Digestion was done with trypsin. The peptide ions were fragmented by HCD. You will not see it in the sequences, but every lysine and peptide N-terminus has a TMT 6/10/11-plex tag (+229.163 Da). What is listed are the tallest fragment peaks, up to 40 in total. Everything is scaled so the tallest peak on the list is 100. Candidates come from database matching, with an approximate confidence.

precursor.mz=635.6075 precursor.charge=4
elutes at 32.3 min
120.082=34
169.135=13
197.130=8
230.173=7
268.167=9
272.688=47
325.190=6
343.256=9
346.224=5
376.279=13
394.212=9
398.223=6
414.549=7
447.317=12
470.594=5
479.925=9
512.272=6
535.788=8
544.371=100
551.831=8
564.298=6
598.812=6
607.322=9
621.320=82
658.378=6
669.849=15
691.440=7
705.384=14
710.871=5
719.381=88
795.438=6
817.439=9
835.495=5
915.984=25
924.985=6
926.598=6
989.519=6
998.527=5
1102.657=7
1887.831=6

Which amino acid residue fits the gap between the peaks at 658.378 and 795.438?
The gap amounts to 137.060; the matching residue is histidine (H) at residue mass 137.059.

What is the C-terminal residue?
Lysine (K).

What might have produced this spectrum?
SQNVHFQGNPVPVAGSFPAK [99%]

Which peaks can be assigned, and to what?
376.279 → y1 +K
447.317 → y2 +A
544.371 → y3 +P
272.688 → y3²⁺
691.440 → y4 +F
346.224 → y4²⁺
835.495 → y6 +GS
1102.657 → y9 +PVA
551.831 → y9²⁺
658.378 → b4
795.438 → b5 +H
398.223 → b5²⁺
535.788 → b7²⁺ +FQ
564.298 → b8²⁺ +G
621.320 → b9²⁺ +N
669.849 → b10²⁺ +P
719.381 → b11²⁺ +V
817.439 → b13²⁺ +PV
924.985 → b16²⁺ +AGS
998.527 → b17²⁺ +F
710.871 → b11-NH3²⁺
915.984 → b16-H2O²⁺
989.519 → b17-H2O²⁺
169.135 → PV-CO internal
197.130 → PV internal
268.167 → PVA internal
325.190 → PVAG internal
120.082 → immonium F
230.173 → tag ion